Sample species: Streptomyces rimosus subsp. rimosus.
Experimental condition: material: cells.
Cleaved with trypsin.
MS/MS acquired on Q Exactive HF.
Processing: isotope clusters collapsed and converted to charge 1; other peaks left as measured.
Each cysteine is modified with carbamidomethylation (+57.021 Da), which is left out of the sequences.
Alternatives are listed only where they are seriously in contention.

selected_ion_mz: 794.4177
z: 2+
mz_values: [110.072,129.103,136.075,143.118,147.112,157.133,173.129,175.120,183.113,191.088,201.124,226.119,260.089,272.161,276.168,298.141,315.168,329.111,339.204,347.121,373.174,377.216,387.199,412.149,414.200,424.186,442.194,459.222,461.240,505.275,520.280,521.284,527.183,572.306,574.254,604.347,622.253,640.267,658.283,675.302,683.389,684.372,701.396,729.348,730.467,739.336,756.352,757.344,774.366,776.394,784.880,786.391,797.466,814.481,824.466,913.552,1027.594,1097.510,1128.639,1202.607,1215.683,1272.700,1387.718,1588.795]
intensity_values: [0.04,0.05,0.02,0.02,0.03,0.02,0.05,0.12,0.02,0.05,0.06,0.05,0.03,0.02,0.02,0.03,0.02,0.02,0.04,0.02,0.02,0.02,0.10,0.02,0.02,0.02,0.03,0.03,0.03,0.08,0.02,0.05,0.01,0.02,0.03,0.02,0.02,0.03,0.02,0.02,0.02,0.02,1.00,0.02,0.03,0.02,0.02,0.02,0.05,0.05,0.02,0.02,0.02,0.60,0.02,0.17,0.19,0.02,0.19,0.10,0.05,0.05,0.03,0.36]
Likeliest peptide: LSDGSTNVLPVGATTR
P(correct): 0.99
PTMs: none | Elemental formula: C66H114N20O25 | Precursor error: -3.5 ppm | Bonds covered: 13 of 15 | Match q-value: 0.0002 | Protein's organism: Streptomyces rimosus | Measured neutral mass: 1586.821 Da | Order taken from the database: L1-S2, G12-A13
Assigned peaks:
701.396  y7
814.481  y8
1027.594  y10
1128.639  y11
913.552  y9
175.120  y1
505.275  y5
201.124  b2
1215.683  y12
774.366  b8
1272.700  y13
173.129  a2
442.194  b5-H2O
1387.718  y14
298.141  b3-H2O
260.089  int(SDG)
377.216  y3
183.113  b2-H2O
315.168  int(TNV)
684.372  y7-NH3
756.352  b8-H2O
683.389  y7-H2O
373.174  b4
757.344  b8-NH3
604.347  y6
347.121  int(SDGS)
675.302  b7
276.168  y2